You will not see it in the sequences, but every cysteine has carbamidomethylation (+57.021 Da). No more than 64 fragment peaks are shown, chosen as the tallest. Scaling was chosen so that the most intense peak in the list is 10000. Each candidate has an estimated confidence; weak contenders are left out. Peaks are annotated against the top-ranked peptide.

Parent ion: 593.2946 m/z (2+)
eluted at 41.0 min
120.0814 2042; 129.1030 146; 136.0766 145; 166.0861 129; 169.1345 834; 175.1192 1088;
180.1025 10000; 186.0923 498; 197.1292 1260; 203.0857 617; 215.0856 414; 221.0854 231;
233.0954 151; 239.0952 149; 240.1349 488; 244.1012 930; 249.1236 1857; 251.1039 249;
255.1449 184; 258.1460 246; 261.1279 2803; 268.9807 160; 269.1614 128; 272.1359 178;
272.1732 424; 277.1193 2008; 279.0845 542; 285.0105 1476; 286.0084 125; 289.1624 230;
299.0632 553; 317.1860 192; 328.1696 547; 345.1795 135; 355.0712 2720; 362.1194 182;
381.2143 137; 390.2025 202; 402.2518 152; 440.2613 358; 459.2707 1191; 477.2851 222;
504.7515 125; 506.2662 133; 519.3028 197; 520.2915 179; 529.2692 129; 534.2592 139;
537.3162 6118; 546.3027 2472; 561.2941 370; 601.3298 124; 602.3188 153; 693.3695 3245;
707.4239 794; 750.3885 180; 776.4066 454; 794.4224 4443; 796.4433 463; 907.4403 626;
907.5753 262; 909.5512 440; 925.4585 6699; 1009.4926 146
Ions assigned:
  175.12 y1
  289.16 y2
  402.25 y3
  459.27 y4
  546.30 y5
  693.37 y6
  794.42 y7
  925.46 y8
  261.13 b2
  272.14 y2-NH3
  529.27 y5-NH3
  776.41 y7-H2O
  907.44 y8-H2O
  197.13 b2-CH4SO
  328.17 b3-CH4SO
  561.29 parent-CH4SO²⁺
  215.09 int(MT-H2O)
  233.10 int(MT)
  240.13 int(SGL-H2O)
  249.12 int(TF)
  258.15 int(SGL)
  279.08 int(M[+15.9949]M)
  120.08 immonium F
Candidates:
1) LM[+15.9949]MTFSGLNR	99%
Calculated monoisotopic mass: 1184.5682 Da; Explained intensity: 49%; Cleavages seen: 8 of 9; Taxon: Homo sapiens; Observed mass: 1184.575 Da

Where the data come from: Organism: Homo sapiens. Proteins were cut into peptides with trypsin. The experiment used HCD for fragmentation.